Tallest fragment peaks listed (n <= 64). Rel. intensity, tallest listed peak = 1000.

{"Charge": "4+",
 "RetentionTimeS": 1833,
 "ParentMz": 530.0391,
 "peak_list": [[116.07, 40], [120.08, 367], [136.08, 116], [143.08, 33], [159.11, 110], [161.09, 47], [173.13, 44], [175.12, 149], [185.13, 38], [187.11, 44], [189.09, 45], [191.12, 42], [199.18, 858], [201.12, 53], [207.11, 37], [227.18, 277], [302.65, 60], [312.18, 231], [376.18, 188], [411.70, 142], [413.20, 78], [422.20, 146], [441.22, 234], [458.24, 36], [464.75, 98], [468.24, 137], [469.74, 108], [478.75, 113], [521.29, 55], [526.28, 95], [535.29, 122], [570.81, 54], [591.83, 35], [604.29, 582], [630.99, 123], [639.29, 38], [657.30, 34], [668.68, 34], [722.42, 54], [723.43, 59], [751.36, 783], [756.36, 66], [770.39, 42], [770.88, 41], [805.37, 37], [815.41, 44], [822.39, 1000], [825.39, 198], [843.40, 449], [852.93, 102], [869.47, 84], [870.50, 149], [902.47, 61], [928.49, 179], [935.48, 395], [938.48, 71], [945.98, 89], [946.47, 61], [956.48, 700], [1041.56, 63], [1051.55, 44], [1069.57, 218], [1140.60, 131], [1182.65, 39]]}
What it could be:
1) LLSVDRPGSGSILAFYEHR: 0.99
Modified residues: none; Bonds covered: 12 of 18; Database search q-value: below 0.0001; Protein's organism: Nitratidesulfovibrio vulgaris
Explained peaks: y1 = 175.12; y2 = 312.18; y3 = 441.22; y4 = 604.29; y4++ = 302.65; y5 = 751.36; y5++ = 376.18; y6 = 822.39; y6++ = 411.70; y7 = 935.48; y7++ = 468.24; y15++ = 852.93; y16++ = 902.47; y17++ = 945.98; y17+++ = 630.99; y18+++ = 668.68; b2 = 227.18; b11 = 1069.57; b11++ = 535.29; b12 = 1182.65; b12++ = 591.83; y6-NH3 = 805.37; b11-H2O = 1051.55; b11-H2O++ = 526.28; a2 = 199.18; internal SV-CO = 159.11; internal LS-CO = 173.13; internal LA = 185.13; internal SV = 187.11; internal LS = 201.12; internal SVDR = 458.24; immonium F = 120.08; immonium Y = 136.08

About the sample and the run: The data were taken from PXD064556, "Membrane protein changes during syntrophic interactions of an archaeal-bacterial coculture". Species listed for the study: Nitratidesulfovibrio vulgaris str. Hildenborough and Methanococcus maripaludis S2. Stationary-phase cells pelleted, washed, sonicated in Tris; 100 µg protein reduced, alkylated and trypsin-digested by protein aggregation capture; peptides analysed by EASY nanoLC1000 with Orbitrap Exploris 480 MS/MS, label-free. The sample: material: whole cells; medium: CCMA medium, anaerobic, 37 °C; time: stationary phase. The proteins had been digested by trypsin. MS/MS on Orbitrap Exploris 480, fragmentation by HCD.